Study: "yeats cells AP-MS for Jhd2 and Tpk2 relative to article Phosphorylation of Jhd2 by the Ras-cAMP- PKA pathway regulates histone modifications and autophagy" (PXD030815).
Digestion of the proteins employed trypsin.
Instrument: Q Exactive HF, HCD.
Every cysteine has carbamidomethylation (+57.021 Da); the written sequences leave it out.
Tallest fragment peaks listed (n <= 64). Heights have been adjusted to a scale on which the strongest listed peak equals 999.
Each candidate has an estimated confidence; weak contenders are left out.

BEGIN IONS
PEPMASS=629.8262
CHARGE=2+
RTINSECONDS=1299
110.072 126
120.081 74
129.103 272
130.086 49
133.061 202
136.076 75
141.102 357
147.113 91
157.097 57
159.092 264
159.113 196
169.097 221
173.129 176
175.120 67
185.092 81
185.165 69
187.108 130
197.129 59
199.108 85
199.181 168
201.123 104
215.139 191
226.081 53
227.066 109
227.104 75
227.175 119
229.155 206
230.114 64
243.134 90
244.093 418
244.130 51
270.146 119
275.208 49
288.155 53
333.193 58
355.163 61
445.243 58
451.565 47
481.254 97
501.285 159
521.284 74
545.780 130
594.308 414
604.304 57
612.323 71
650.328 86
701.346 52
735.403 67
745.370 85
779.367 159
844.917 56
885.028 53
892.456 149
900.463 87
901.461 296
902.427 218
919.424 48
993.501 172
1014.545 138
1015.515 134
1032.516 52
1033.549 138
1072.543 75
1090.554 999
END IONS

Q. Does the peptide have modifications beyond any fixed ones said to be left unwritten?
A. Nope.

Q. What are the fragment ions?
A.
120.08	imm. F
141.10	a2
169.10	b2
175.12	y1
521.28	y4
545.78	y9^2
594.31	y10^2
650.33	y5
779.37	y6
892.46	y7
993.50	y8
1072.54	y9-H2O
1090.55	y9

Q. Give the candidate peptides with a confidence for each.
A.
  APPTLEEFQAR (prob. 99%)

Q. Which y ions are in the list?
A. y1, y4, y5, y6, y7, y8, y9 and y10.

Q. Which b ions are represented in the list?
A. b2.

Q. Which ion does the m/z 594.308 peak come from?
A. It is y10^2 at m/z 594.308: the last 10 residues (PPTLEEFQAR), charge 2+.